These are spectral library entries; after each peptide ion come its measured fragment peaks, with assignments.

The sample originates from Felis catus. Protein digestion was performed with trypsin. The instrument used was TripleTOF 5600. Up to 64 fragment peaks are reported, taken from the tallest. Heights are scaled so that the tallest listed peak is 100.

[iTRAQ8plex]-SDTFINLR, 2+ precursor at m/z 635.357
136.0761   2.3 / 141.0928   2.6 / 143.1104   3.0 / 145.1080   2.9 / 147.1111   2.9 / 149.1168   2.4 /
157.0995   2.5 / 158.0953   2.4 = y1-NH3 / 175.1189   15.0 = y1 / 200.1404   2.4 / 201.1827   10.3 / 203.1841   6.0 /
205.1911   5.0 / 219.1935   5.5 / 221.1934   2.4 / 228.1373   5.5 / 247.1454   3.7 / 288.2032   3.1 = y2 /
385.2140   2.7 = y3-NH3 / 385.2312   2.5 / 392.2451   4.1 = b1 / 402.2505   2.5 = y3 / 421.2577   5.3 / 451.3151   5.5 /
507.2645   13.3 = b2 / 507.2885   3.8 / 515.3347   2.3 = y4 / 590.3049   2.5 = b3-H2O / 608.3179   4.8 = b3 / 662.4092   2.5 = y5 /
737.3799   2.6 = b4-H2O / 755.3648   3.2 / 755.3836   6.5 = b4 / 755.4161   2.5 / 763.4268   10.3 / 763.4603   12.4 = y6 /
764.4426   10.7 / 764.4835   2.4 / 849.4551   2.9 / 864.4594   3.7 / 868.4479   2.6 / 868.4697   3.5 = b5 /
878.4783   6.1 = y7 / 965.4504   3.6 / 965.4614   3.7 / 965.5076   44.5 / 965.5491   5.2 / 966.4802   11.3 /
982.5136   2.6 = b6 / 1051.4978   2.3 / 1051.5319   2.3 / 1106.6052   2.5 / 1108.5916   3.5 / 1121.5839   4.5 /
1121.6222   3.3 / 1122.5967   5.8 / 1123.5681   2.9 / 1125.5599   3.5 / 1125.5999   3.7 / 1125.6289   4.2 /
1127.5681   3.1 / 1127.6321   5.2 / 1251.6826   5.5 / 1269.7115   100.0 = parent
Match probability: 99%